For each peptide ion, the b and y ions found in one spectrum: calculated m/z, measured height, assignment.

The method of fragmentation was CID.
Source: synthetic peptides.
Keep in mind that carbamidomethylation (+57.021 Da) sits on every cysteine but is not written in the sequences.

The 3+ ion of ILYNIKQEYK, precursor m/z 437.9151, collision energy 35
543.2849;100 "y8^2+"
599.8270;43 "y9^2+"
227.1754;7 "b2"
310.1761;6 "y2"
501.7846;3 "b8^2+"

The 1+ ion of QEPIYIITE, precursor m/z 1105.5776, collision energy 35
857.4767;100 "b7"
744.3926;74 "b6"
848.4764;60 "y7"
958.5244;43 "b8"
631.3086;18 "b5"
638.3396;6 "y5"
468.2453;4 "b4"
475.2762;4 "y4"
355.1612;2 "b3"
362.1922;1 "y3"

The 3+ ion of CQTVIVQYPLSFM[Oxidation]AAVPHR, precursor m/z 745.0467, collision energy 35
409.2306;100 "y3"
872.9638;90 "y15^2+"
816.4218;47 "y14^2+"
973.0219;37 "y17^2+"
922.4980;30 "y16^2+"
702.8583;26 "y12^2+"
701.3651;23 "b6"
621.3266;22 "y11^2+"
602.2966;21 "b5"
829.4236;16 "b7"
1031.5092;15 "y9"
508.2990;14 "y4"
944.4771;14 "y8"
992.4870;14 "b8"
579.3362;13 "y5"
650.3733;12 "y6"
766.8876;12 "y13^2+"
797.4087;12 "y7"
390.1442;11 "b3"
489.2126;11 "b4"
1030.0106;11 "b18^2+"
289.0965;10 "b2"
472.7422;10 "y8^2+"
516.2582;9 "y9^2+"
1241.6460;7 "y11"
399.2080;6 "y7^2+"
1037.0511;5 "y18^2+"
572.8002;4 "y10^2+"
1144.5931;4 "y10"
290.1717;3 "y5^2+"
312.1779;3 "y2"
1202.6238;3 "b10"
325.6903;2 "y6^2+"
1089.5398;2 "b9"
1289.6559;2 "b11"

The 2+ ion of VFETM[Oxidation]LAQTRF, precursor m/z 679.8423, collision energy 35
597.3028;100 "b10^2+"
551.2936;31 "y4"
622.3307;29 "y5"
423.2350;25 "y3"
808.3909;25 "b7"
983.4979;19 "y8"
735.4148;18 "y6"
936.4495;18 "b8"
1112.5405;15 "y9"
737.3538;14 "b6"
624.2698;13 "b5"
630.3081;11 "y10^2+"
322.1874;10 "y2"
882.4502;10 "y7"
247.1441;7 "b2"
1037.4972;7 "b9"
376.1867;5 "b3"
556.7739;5 "y9^2+"
477.2344;4 "b4"
492.2526;3 "y8^2+"
441.7287;1 "y7^2+"

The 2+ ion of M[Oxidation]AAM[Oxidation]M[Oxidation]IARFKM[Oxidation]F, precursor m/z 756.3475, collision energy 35
600.2903;100 "b10^2+"
1199.5734;86 "b10"
673.8080;79 "b11^2+"
313.1216;57 "y2"
744.3862;43 "y5"
1071.4784;43 "b9"
588.2850;36 "y4"
647.3113;36 "y10^2+"
815.4233;36 "y6"
924.4100;29 "b8"
441.2166;21 "y3"
536.2429;21 "b9^2+"
682.8298;21 "y11^2+"
611.7927;14 "y9^2+"
697.2718;14 "b6"
928.5073;14 "y7"
1075.5427;14 "y8"
538.2750;7 "y8^2+"
768.3089;7 "b7"
1222.5781;7 "y9"

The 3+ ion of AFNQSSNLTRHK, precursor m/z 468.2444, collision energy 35
592.8102;100 "y10^2+"
219.1128;8 "b2"
535.7887;8 "y9^2+"
666.3444;5 "y11^2+"
461.2143;3 "b4"
428.2434;2 "y7^2+"
384.7274;1 "y6^2+"
628.8102;1 "b11^2+"